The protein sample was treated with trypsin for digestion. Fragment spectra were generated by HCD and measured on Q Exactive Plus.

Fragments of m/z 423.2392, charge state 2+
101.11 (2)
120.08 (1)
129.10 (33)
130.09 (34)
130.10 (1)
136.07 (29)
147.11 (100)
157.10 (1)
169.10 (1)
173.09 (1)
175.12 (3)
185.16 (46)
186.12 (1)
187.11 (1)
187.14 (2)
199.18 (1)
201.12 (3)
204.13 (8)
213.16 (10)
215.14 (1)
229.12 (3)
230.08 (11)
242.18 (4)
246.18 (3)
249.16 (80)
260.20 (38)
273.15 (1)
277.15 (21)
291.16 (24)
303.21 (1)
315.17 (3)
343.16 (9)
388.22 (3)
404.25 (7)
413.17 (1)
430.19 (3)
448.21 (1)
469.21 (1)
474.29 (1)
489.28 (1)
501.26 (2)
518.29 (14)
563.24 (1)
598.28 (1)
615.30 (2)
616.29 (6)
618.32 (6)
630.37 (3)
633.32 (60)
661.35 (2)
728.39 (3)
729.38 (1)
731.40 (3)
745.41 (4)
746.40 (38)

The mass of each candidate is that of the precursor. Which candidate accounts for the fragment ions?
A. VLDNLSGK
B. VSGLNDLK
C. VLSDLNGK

A
Count of matched b and y ions: 8 for A, 4 for B and 5 for C.

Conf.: almost certain, 99%
Interpreted peaks: 101.11 = imm(K), 129.10 = y1-H2O, 130.09 = y1-NH3, 147.11 = y1, 185.16 = a2, 186.12 = y2-H2O, 187.11 = y2-NH3, 201.12 = internal-LS, 204.13 = y2, 213.16 = b2, 229.12 = internal-LD, 230.08 = internal-DN, 273.15 = y3-H2O, 291.16 = y3, 315.17 = internal-NLS, 343.16 = internal-LDN, 404.25 = y4, 430.19 = internal-DNLS, 501.26 = y5-NH3, 518.29 = y5, 615.30 = y6-H2O, 616.29 = y6-NH3, 633.32 = y6, 728.39 = y7-H2O, 729.38 = y7-NH3, 746.40 = y7